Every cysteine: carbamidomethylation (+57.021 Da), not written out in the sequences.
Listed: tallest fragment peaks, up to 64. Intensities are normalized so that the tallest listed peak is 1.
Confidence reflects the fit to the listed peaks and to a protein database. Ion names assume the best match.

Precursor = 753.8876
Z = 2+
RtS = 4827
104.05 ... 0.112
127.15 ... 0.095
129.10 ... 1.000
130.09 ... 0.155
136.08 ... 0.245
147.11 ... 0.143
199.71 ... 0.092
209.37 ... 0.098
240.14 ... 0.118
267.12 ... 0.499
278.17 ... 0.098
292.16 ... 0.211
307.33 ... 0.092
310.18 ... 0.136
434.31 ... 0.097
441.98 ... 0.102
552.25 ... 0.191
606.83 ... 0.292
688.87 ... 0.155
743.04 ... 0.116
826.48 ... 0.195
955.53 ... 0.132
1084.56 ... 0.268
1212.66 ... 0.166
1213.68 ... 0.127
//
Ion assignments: y1-H2O 129.10, a2 267.12, y10 2+ 606.83, y9 1084.56, Imm-Y 136.08, y2-H2O 292.16, y7 826.48, b4 552.25, y10 1212.66, y1-NH3 130.09, y1 147.11, y2 310.18, y8 955.53, Imm-M 104.05
Call: MYKEEGLKAFYK (99%)
Modifications: none
Chemical formula: C71H107N15O19S
Monoisotopic mass: 1505.7588 Da
Backbone bonds with an ion: 6 of 11
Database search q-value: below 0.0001
Source protein: Solute carrier family 25 member 3 (SLC25A3, Q00325)
Location: 207-218
Observed mass: 1505.761 Da

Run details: Species listed for the study: Homo sapiens and Mus musculus. The peptides come from proteins digested with trypsin. Source instrument: Q Exactive.